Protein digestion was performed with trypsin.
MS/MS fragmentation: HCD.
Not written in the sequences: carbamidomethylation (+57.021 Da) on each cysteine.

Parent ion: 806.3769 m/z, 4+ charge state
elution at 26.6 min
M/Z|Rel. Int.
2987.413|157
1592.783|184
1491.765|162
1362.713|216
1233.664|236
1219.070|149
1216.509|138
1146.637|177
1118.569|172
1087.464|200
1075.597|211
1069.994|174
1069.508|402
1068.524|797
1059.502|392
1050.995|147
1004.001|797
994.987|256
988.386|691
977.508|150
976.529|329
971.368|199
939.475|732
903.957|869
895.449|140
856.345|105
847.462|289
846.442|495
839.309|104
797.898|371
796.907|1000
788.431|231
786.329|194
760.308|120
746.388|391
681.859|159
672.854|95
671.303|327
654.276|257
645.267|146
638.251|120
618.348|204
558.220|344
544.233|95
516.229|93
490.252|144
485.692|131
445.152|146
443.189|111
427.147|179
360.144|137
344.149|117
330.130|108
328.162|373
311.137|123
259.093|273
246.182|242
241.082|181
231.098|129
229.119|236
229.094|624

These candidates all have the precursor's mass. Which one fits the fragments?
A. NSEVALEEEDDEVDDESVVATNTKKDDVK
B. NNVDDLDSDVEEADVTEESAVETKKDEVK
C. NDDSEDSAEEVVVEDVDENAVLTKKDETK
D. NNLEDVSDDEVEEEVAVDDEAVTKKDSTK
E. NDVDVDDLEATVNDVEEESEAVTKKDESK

B - NNVDDLDSDVEEADVTEESAVETKKDEVK.

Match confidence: very strong, 99%
Peak labels: {"796.907": "y14^2+", "903.957": "y16^2+", "1004.001": "y18^2+", "1068.524": "y19^2+", "939.475": "y17^2+", "988.386": "b9", "229.094": "b2", "846.442": "y15^2+", "1059.502": "y19-H2O^2+", "746.388": "y13^2+", "328.162": "b3", "558.220": "b5", "976.529": "y8", "671.303": "b6", "259.093": "internal-EE", "654.276": "b6-NH3", "994.987": "y18-H2O^2+", "246.182": "y2", "229.119": "internal-DL", "1233.664": "y11", "1362.713": "y12", "1075.597": "y9", "618.348": "y5", "1087.464": "b10", "971.368": "b9-NH3", "786.329": "b7", "1592.783": "y14", "241.082": "internal-EE-H2O", "1146.637": "y10", "1491.765": "y13", "681.859": "y12^2+", "1219.070": "y22^2+", "490.252": "y4", "895.449": "y16-NH3^2+", "1216.509": "b11", "360.144": "internal-TEE", "231.098": "internal-TE", "311.137": "b3-NH3", "344.149": "internal-DDL", "443.189": "b4", "330.130": "internal-VDD", "856.345": "b8-NH3", "672.854": "y12-H2O^2+"}